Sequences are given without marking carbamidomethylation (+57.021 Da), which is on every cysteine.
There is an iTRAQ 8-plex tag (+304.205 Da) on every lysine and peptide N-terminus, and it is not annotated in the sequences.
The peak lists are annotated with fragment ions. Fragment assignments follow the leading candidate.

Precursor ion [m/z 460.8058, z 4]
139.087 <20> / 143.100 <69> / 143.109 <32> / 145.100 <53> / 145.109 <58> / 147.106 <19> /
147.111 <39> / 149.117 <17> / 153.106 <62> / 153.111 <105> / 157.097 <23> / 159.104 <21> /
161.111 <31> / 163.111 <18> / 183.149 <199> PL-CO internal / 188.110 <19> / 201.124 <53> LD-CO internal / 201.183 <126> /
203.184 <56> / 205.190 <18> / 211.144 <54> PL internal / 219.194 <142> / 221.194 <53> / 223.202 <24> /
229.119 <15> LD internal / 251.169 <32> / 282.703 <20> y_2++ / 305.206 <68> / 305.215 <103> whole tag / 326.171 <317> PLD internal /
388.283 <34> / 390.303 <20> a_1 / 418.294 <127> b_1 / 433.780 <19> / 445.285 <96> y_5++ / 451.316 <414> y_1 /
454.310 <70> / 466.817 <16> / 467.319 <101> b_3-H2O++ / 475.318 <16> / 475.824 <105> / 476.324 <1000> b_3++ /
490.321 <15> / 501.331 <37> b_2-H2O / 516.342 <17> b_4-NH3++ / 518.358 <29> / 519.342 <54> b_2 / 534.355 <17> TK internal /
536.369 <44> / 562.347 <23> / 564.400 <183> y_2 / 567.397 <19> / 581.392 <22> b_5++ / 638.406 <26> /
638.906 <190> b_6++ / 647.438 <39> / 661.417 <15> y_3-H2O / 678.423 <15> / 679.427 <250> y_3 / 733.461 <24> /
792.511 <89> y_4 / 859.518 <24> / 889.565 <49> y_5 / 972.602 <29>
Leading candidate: ITKPLDLK
Est. probability: 99%
Intensity explained: 68%
Bond coverage: 7 of 7
Measured neutral mass: 1839.194 Da
Stretches of unproven order: none

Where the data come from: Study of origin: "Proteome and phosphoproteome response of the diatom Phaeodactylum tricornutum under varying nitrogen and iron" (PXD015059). Derived from Phaeodactylum tricornutum. Conditions of this sample: material: cells; fraction: fraction 3. MS/MS acquired on LTQ Orbitrap Velos.